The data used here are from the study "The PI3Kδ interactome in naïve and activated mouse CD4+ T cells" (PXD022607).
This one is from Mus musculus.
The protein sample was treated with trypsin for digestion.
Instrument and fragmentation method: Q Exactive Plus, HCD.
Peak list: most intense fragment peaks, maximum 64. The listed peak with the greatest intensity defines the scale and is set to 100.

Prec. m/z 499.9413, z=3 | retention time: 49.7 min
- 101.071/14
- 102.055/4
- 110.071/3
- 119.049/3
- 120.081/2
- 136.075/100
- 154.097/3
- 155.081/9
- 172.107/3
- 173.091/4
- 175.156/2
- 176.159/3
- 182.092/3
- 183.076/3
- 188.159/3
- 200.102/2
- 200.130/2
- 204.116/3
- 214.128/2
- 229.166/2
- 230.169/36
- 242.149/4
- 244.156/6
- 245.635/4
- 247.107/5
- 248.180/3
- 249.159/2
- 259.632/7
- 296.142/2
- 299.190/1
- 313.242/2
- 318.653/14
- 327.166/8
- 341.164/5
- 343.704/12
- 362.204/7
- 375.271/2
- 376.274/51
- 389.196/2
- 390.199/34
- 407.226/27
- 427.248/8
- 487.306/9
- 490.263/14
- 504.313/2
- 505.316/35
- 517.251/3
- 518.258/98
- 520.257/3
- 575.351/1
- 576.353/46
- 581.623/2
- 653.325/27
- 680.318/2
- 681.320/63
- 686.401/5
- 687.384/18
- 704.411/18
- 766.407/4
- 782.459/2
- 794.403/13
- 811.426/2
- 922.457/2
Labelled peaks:
m/z 376.274: y1
m/z 505.316: y2
m/z 576.353: y3
m/z 704.411: y4
m/z 390.199: b1
m/z 518.258: b2
m/z 681.320: b3
m/z 794.403: b4
m/z 922.457: b5
m/z 487.306: y2-H2O
m/z 244.156: y2-H2O^2+
m/z 686.401: y4-H2O
m/z 687.384: y4-NH3
m/z 343.704: y4-H2O^2+
m/z 362.204: a1
m/z 490.263: a2
m/z 653.325: a3
m/z 766.407: a4
m/z 172.107: internal QA-CO
m/z 200.102: internal QA
m/z 242.149: internal LQ
m/z 101.071: Q immonium
m/z 102.055: E immonium
m/z 136.075: Y immonium
m/z 230.169: whole tag
Peptide call: [+229.1629]-C[+57.0215]QYLQAEK[+229.1629]
Posterior probability: 0.99
Other candidates: none
Formula: C60[13C]8H110N14[15N]2O19S; Precursor error: -2.8 ppm; Share of listed intensity explained: 81%; Bonds covered: 7 of 7; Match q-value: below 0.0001; Protein: Myosin-9 (Myh9, Q8VDD5); Protein positions: 931-938; Protein's organism: Mus musculus; Order not fixed by the main ion series: none